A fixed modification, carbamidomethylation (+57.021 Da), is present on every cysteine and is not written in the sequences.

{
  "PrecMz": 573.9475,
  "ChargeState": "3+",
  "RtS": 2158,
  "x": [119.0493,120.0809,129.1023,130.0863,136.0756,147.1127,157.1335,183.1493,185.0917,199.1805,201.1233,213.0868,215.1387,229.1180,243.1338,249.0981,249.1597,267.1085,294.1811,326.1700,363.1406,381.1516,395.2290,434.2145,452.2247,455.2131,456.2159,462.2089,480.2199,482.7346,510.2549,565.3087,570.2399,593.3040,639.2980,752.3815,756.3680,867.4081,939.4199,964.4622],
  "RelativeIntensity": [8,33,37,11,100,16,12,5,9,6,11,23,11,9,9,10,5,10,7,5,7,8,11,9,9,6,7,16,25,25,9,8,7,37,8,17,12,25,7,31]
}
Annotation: 147.1127 = y1 +K; 294.1811 = y2 +F; 395.2290 = y3 +T; 510.2549 = y4 +D; 639.2980 = y5 +E; 752.3815 = y6 +L; 867.4081 = y7 +D; 964.4622 = y8 +P; 482.7346 = y8++; 267.1085 = b2 +EH; 381.1516 = b4 +GG; 480.2199 = b5 +V; 593.3040 = b6 +L; 756.3680 = b7 +Y; 129.1023 = y1-H2O; 130.0863 = y1-NH3; 249.0981 = b2-H2O; 363.1406 = b4-H2O; 462.2089 = b5-H2O; 452.2247 = a5; 565.3087 = a6; 185.0917 = int. PD-CO; 201.1233 = int. DL-CO; 213.0868 = int. PD; 215.1387 = int. LE-CO; 229.1180 = int. DL; 243.1338 = int. LE; 326.1700 = int. PDL; 455.2131 = int. PDLE; 570.2399 = int. PDLED; 120.0809 = immonium F; 136.0756 = immonium Y
Possible sequences:
1. EHGGVLYPDLEDTFK, 0.99
Molecular formula: C78H114N18O26
Theoretical neutral mass: 1718.8152 Da
Share of listed intensity explained: 91%
Cleavages seen: 12 of 14
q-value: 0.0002
Observed mass: 1718.821 Da
Stretches of unproven order: E1-H2

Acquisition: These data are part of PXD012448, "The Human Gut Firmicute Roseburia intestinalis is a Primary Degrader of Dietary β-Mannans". This one is from Roseburia intestinalis L1-82. Sample details: strain: L1-82; genome: PRJNA30005; medium: YCFA with 0.5% acetylated galactoglucomannan; time: mid-exponential phase. Proteolytic enzyme: trypsin. Which instrument and fragmentation? Q Exactive and HCD.